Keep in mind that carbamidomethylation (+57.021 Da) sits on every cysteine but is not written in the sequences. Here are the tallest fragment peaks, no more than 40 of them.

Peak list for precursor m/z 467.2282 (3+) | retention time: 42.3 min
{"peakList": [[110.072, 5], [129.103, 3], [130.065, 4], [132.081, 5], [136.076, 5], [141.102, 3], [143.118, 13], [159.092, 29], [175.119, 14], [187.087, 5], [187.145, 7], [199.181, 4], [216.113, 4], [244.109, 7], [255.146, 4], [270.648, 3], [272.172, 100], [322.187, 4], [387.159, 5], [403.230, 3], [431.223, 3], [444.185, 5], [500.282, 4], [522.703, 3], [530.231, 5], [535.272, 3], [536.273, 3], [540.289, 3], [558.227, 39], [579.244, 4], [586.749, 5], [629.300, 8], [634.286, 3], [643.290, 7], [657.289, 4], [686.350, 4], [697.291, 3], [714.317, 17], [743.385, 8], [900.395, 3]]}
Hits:
  RDDGNVGWIDPR	99%
Modified residues: none; Calculated monoisotopic mass: 1398.6640 Da; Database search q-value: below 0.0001; Protein match: Ribosome hibernation promoting factor (hpf, A1B597); Position in protein: 178-189; Observed mass: 1398.663 Da; Order taken from the database: R1-D3, I9-D10
Assignments:
159.092 → imm. W
175.119 → y1
216.113 → internal-GW-CO
244.109 → internal-GW
255.146 → y2-NH3
272.172 → y2
387.159 → b3
444.185 → b4
500.282 → y4
530.231 → a5
558.227 → b5
629.300 → a6
657.289 → b6
697.291 → b7-NH3
714.317 → b7
743.385 → y6
900.395 → b8

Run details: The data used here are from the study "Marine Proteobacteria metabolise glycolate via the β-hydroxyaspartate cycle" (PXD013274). Sample origin: Paracoccus denitrificans PD1222. Conditions of this sample: strain: PD1222; material: cells; time: mid-exponential phase; extract: SDS lysate, tryptic peptides (SP3). The digesting enzyme was trypsin. MS/MS acquired on Q Exactive.